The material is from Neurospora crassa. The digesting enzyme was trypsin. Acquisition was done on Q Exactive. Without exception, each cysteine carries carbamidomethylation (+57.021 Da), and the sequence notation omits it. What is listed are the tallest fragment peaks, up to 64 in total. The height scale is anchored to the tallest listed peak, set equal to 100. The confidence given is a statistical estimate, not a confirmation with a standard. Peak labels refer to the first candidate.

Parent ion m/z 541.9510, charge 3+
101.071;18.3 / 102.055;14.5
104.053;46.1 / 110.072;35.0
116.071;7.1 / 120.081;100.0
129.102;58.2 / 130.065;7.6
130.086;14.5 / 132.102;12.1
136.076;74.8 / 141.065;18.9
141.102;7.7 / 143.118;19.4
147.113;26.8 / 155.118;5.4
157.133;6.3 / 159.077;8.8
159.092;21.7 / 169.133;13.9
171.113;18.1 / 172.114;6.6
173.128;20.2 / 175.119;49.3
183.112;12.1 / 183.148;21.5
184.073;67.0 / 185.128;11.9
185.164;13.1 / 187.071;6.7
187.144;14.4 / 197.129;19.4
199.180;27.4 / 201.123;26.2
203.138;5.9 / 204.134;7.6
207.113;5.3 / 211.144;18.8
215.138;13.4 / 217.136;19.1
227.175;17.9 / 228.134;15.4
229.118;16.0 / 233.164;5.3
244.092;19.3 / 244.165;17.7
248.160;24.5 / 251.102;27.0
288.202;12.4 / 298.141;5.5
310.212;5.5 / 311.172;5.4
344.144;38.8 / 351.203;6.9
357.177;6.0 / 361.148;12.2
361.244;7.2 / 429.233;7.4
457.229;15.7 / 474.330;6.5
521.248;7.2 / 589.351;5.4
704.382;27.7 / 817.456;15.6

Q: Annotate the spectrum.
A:
m/z 104.053: imm. M
m/z 116.071: y2-NH3++
m/z 129.102: y1-H2O+
m/z 130.086: y1-NH3+
m/z 136.076: imm. Y
m/z 147.113: y1+
m/z 159.077: a2+
m/z 187.071: b2+
m/z 244.092: b3+
m/z 248.160: y2+
m/z 344.144: int IDD
m/z 361.244: y3+
m/z 457.229: int IDDL
m/z 474.330: y4+
m/z 589.351: y5+
m/z 704.382: y6+

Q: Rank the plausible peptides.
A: ADGYIGVMIDDLITK
Estimated confidence: 0.99

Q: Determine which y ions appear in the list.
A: y1, y2, y3, y4, y5 and y6.